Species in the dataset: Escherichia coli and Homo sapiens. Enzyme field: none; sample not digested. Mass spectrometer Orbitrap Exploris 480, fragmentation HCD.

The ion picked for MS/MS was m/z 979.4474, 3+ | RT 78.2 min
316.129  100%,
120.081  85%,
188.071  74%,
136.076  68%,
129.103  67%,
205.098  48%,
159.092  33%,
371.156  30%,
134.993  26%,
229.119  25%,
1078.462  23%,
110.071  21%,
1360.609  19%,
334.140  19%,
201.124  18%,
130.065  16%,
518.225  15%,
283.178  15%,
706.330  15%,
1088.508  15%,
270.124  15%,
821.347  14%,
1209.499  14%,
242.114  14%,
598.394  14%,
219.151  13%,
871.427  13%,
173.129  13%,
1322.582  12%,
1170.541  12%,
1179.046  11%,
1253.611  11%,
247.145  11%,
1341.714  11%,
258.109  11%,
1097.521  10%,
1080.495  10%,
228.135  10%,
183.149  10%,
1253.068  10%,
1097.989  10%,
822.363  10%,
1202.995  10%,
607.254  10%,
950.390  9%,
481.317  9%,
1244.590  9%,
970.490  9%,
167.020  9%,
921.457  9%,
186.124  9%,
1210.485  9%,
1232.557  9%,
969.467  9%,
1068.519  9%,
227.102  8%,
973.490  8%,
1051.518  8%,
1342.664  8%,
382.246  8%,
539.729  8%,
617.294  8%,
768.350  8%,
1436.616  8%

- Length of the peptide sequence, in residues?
  A total of 24 residues.

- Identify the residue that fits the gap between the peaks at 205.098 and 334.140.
  The spacing of 129.042 matches glutamate (E), whose residue mass is 129.043.

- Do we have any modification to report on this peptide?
  Modifications to report: none.

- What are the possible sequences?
  - MSMKEVDEQMLNVQNKNSSYFVEW (confidence 99%)

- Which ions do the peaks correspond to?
  immonium F (120.081), immonium Y (136.076), immonium W (159.092), int EV-CO (201.124), y1 (205.098), int FV-CO (219.151), int LN (228.135), int EV (229.119), int FV (247.145), int EQ (258.109), y2-H2O (316.129), y2 (334.140), b9^2 (539.729), b5 (607.254), b6 (706.330), b13^2 (768.350), b7 (821.347), b8 (950.390), b9 (1078.462), b19-H2O^2 (1088.508), b19^2 (1097.521), b20-NH3^2 (1170.541), b20^2 (1179.046), b10 (1209.499), b11 (1322.582), b12 (1436.616)

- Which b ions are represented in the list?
  b5, b6, b7, b8, b9, b10, b11, b12, b13, b19 and b20.